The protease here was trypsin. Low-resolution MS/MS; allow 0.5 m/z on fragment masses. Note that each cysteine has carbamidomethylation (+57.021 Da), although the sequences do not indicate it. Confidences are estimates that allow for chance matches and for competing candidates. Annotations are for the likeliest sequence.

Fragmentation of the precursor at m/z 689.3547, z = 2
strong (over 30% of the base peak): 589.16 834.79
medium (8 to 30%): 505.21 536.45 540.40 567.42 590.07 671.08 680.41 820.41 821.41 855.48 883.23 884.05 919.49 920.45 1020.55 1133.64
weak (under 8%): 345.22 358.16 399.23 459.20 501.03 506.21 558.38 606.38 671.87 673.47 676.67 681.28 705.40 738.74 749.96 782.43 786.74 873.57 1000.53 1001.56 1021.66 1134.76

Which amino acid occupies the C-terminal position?
Lysine, symbol K.

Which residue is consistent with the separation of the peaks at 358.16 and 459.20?
Taking the difference yields 101.04, in agreement with threonine (T), residue mass 101.05.

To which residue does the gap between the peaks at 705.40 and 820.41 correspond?
The spacing of 115.01 matches aspartate (D), whose residue mass is 115.03.

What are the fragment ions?
y3+ at 345.22, b3+ at 358.16, b4+ at 459.20, y4+ at 505.21, y4+ isotope at 506.21, b5-H2O+ at 540.40, b5+ at 558.38, y10++ at 567.42, y5+ at 606.38, b6+ at 673.47, parent-H2O++ at 680.41, y6+ at 705.40, y7+ at 820.41, y7+ isotope at 821.41, b8-H2O+ at 855.48, b8+ at 873.57, y8+ at 919.49, y8+ isotope at 920.45, y9+ at 1020.55, y9+ isotope at 1021.66, y10+ at 1133.64, y10+ isotope at 1134.76

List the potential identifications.
MLLTVDVTCPTK
ID confidence: near certain

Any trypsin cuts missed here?
Zero missed sites.

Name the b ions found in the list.
b3, b4, b5, b6 and b8.